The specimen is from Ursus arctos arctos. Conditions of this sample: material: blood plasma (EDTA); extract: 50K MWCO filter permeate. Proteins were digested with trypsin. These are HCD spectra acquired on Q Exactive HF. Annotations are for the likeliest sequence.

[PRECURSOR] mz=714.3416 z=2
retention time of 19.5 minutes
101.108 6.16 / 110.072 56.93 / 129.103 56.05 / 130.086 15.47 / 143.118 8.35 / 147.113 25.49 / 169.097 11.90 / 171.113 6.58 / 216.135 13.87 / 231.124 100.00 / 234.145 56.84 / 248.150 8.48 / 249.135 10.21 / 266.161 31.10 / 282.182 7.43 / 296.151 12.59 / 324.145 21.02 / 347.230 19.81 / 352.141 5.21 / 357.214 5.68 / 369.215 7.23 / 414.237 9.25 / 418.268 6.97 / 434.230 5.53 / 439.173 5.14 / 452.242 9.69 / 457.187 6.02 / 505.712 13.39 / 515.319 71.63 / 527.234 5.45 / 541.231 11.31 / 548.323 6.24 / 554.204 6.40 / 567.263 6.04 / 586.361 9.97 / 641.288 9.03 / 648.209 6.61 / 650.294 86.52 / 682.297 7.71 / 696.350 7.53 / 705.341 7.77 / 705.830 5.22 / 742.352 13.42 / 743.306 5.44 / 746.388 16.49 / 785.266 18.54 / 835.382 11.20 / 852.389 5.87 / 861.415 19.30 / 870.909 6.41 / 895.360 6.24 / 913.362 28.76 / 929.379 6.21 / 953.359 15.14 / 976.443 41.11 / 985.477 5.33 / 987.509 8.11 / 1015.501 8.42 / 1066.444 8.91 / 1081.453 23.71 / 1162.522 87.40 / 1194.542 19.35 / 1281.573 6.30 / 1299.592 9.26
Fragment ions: 147.113 y(1) +K, 234.145 y(2) +S, 347.230 y(3) +L, 418.268 y(4) +A, 515.319 y(5) +P, 586.361 y(6) +A, 746.388 y(7) +C(cam), 861.415 y(8) +D, 976.443 y(9) +D, 1162.522 y(10) +W, 1299.592 y(11) +H, 650.294 y(11)(2+), 266.161 b(2) +KH, 452.242 b(3) +W, 567.263 b(4) +D, 682.297 b(5) +D, 913.362 b(7) +C(cam)A, 457.187 b(7)(2+), 505.712 b(8)(2+) +P, 1081.453 b(9) +A, 541.231 b(9)(2+), 1194.542 b(10) +L, 1281.573 b(11) +S, 641.288 b(11)(2+), 129.103 y(1)-H2O, 130.086 y(1)-NH3, 216.135 y(2)-H2O, 248.150 b(2)-H2O, 249.135 b(2)-NH3, 434.230 b(3)-H2O, 895.360 b(7)-H2O, 101.108 a(1), 705.341 parent-H2O(2+), 705.830 parent-NH3(2+), 169.097 internal AP, 282.182 internal PAL, 296.151 internal HW-CO, 324.145 internal HW, 369.215 internal PALS, 439.173 internal HWD, 554.204 internal HWDD, 110.072 H immonium
Suggested sequence: KHWDDC(cam)APALSK
Reliability: 99%
Modified residues: carbamidomethylation on C6
Monoisotopic mass: 1426.6663 Da
Mass error: +1.6 ppm
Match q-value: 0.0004
Neutral mass: 1426.669 Da